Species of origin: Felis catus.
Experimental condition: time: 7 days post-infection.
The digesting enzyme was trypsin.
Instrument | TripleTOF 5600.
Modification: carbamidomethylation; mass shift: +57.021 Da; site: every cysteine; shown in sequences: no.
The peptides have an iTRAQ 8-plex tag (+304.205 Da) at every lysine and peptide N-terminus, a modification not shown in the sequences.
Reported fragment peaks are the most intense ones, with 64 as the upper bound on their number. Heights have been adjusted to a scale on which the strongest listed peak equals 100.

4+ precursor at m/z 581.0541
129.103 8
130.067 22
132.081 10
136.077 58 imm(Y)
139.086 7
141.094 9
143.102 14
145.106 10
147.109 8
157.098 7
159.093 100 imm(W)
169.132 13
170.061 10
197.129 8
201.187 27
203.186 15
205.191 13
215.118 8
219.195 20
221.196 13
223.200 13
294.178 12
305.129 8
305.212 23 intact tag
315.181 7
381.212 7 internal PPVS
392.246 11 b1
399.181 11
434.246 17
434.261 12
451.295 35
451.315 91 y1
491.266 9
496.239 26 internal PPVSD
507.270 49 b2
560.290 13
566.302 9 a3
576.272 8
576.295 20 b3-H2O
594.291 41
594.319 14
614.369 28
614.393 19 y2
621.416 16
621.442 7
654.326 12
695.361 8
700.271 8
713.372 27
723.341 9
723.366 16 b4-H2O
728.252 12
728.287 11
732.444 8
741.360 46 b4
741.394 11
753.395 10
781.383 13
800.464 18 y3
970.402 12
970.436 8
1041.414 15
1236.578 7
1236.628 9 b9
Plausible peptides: {"SDSFPPVSDWVWYK": "99%"}
Monoisotopic mass: 2320.1989 Da
Precursor error: -5.0 ppm
Bond coverage: 7 of 13
Measured neutral mass: 2320.187 Da